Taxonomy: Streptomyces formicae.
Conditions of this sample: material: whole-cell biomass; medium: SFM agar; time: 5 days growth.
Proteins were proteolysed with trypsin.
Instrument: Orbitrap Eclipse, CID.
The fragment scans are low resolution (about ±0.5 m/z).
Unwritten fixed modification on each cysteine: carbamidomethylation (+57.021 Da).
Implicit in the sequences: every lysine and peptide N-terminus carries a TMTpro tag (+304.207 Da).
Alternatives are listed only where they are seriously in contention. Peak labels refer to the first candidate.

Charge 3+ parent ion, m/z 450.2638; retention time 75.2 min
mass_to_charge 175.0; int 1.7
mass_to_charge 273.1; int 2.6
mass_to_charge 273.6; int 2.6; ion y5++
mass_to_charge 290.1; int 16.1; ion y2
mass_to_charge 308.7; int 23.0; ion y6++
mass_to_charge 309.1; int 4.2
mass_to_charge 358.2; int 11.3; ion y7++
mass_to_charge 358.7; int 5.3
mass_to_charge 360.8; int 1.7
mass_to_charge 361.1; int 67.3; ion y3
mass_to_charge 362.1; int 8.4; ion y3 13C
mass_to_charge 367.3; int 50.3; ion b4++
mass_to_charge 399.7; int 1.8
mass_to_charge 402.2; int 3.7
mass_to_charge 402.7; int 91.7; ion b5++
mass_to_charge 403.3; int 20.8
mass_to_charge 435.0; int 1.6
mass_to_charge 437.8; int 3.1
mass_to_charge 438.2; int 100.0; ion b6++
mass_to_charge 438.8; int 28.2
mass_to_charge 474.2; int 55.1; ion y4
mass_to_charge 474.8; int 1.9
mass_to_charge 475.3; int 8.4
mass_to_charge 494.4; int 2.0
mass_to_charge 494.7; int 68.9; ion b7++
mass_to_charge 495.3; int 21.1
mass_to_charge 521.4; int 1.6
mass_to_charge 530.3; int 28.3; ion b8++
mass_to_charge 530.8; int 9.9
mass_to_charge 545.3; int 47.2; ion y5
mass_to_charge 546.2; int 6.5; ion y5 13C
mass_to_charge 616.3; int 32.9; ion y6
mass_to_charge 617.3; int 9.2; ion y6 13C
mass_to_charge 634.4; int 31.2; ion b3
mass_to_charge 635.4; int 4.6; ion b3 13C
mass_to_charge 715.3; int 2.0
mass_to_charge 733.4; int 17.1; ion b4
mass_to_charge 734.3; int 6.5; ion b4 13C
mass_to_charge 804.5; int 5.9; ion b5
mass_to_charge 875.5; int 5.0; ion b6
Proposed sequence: SELVAALADR
Conf.: 0.99
Backbone bonds with an ion: 6 of 9; Observed mass: 1347.770 Da